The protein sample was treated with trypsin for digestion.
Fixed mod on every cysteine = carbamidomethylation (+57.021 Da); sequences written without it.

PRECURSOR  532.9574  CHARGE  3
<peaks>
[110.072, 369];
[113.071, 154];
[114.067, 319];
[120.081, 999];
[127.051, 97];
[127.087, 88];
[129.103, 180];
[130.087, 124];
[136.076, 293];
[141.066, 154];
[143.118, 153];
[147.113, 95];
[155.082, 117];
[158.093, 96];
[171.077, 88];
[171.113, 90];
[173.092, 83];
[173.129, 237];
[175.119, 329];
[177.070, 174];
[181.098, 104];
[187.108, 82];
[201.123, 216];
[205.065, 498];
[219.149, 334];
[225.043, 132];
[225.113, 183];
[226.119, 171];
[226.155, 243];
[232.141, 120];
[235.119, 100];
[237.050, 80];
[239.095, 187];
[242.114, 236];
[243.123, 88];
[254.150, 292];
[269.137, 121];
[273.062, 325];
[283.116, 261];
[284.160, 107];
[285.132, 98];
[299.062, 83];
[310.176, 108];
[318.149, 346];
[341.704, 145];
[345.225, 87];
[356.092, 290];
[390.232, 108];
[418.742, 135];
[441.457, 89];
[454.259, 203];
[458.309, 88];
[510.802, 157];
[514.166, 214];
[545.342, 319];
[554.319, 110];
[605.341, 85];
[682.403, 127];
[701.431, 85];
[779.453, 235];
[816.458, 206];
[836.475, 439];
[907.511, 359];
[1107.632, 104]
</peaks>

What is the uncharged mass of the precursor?
(m/z − 1.00728) × 3 = 1595.850 Da.

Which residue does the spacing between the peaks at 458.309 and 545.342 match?
The residue matching the gap of 87.033 is serine (S), residue mass 87.032.

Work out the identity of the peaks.
- 110.072: imm. H
- 141.066: b2-CH4SO
- 158.093: y1-NH3
- 175.119: y1
- 177.070: a2
- 205.065: b2
- 226.119: int(AGP)
- 232.141: y2
- 254.150: b3-CH4SO
- 318.149: b3
- 341.704: y6 2+
- 345.225: y3
- 390.232: y7 2+
- 418.742: y8 2+
- 454.259: y9 2+
- 458.309: y4
- 510.802: y10 2+
- 545.342: y5
- 554.319: y11 2+
- 605.341: int(PHSILG)
- 682.403: y6
- 779.453: y7
- 836.475: y8
- 907.511: y9
- 1107.632: y11

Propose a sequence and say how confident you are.
M(+15.99)GLATSLAGPHSILGR
Confidence: firm, 99%

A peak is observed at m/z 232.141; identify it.
At m/z 232.141 the ion is y2, which denotes the last 2 residues (GR), charge 1+.

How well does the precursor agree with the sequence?
The expected m/z is 532.9557, making the error +3.1 ppm.